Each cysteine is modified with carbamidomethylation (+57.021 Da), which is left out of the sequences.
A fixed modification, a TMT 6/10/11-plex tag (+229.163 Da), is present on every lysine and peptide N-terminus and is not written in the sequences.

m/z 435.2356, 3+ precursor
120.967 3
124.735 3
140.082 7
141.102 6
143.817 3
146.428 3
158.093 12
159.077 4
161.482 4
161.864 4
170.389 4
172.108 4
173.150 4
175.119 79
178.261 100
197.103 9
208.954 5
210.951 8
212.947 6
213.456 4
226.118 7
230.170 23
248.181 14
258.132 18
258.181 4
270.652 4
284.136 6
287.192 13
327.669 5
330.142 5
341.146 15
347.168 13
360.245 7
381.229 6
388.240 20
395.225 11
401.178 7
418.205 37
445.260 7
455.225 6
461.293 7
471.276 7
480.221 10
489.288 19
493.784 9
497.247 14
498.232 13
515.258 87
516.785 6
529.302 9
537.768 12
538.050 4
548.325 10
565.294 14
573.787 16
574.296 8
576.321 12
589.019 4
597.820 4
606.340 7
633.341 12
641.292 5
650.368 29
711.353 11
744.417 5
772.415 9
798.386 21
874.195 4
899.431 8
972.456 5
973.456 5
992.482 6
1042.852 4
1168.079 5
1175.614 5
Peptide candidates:
1) GTTSGRPAGDR (prob. 99%)
PTMs: only the fixed ones; Chemical formula: C49[13C]4H91N18[15N]O19; Monoisotopic mass: 1302.6843 Da; Precursor error: +0.5 ppm; Matched intensity: 57%; Bond coverage: 9 of 10; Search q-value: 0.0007; Protein: Ubiquitin carboxyl-terminal hydrolase (Mindy1, A0A9J7F7Q8); Position in protein: 457-467; Species: Cricetulus griseus; Neutral mass: 1302.685 Da; Order taken from the database: G9-D10
Assignments: [(158.093, "y1-17"), (175.119, "y1"), (226.118, "int(PAG)"), (230.170, "intact tag"), (258.132, "y5^2"), (287.192, "b1"), (327.669, "y6-17^2"), (330.142, "y3-17"), (341.146, "int(PAGD)"), (347.168, "y3"), (360.245, "a2"), (388.240, "b2"), (395.225, "b6^2"), (401.178, "y4-17"), (418.205, "y4"), (461.293, "a3"), (471.276, "b3-18"), (489.288, "b3"), (497.247, "y5-18"), (498.232, "y5-17"), (515.258, "y5"), (548.325, "a4"), (565.294, "b10^2"), (576.321, "b4"), (633.341, "b5"), (711.353, "y7-17"), (772.415, "b6-17"), (798.386, "y8-17"), (899.431, "y9-17")]

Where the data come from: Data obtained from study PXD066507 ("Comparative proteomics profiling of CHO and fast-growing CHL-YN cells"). The sample material stems from Cricetulus griseus. Recorded for this sample: tmt channels: CHO-K1-IgG cells, CHL-YN-IgG cells, lung tissue (triplicates); fraction: 12. Digested with trypsin. How were the spectra acquired? On Orbitrap Fusion Lumos, using HCD.